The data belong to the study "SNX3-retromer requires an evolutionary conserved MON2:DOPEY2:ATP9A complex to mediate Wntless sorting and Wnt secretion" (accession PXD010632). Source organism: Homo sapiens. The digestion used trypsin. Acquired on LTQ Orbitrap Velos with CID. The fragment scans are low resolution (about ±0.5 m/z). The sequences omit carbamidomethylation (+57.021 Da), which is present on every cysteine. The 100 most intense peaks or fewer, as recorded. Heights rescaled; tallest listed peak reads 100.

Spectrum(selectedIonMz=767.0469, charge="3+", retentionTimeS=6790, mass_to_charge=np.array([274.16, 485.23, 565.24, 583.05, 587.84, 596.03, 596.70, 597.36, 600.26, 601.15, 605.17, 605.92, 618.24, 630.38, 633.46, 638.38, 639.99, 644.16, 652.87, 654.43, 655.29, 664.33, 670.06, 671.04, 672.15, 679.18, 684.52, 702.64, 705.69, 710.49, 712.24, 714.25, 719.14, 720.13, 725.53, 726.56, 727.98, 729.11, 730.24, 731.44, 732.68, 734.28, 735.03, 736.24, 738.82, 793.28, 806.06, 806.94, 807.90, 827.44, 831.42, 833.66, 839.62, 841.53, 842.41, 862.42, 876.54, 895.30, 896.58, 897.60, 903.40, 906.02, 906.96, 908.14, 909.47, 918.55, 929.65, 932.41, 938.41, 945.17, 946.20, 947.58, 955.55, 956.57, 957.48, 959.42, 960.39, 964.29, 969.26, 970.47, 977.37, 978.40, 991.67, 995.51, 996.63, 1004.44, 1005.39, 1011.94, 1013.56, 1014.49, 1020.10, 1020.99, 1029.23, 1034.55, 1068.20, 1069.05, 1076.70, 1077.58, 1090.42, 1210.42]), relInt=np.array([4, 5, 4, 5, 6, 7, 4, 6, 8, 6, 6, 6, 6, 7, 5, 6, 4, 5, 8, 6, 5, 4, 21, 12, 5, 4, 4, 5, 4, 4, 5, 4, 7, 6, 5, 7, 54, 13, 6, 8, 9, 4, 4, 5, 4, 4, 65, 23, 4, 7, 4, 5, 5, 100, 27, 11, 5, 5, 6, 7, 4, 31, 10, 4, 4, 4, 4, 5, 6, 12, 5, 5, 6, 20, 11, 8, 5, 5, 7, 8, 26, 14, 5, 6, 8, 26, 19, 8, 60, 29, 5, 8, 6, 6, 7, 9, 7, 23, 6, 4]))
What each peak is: y15++ = 841.53, y14++ = 806.06, y18++ = 1013.56, y12++ = 727.98, y16++ = 906.02, y18-H2O++ = 1004.44, y17++ = 956.57, b5-H2O = 600.26, y7 = 959.42, b5 = 618.24, y3 = 485.23, y7 isotope = 960.39, b2 = 274.16
Candidate: SWNTEAGVPLATLCSNLYHR[+10.0083]
Conf.: 99%
Calculated mass: 2298.1091 Da
Precursor mass error: +4.3 ppm
Explained intensity: 37%
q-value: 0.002
Protein's organism: Homo sapiens
Precursor neutral mass: 2298.119 Da
Stretches of unproven order: S1-W2, G7-V8, P9-L13, C14-L17, Y18-R20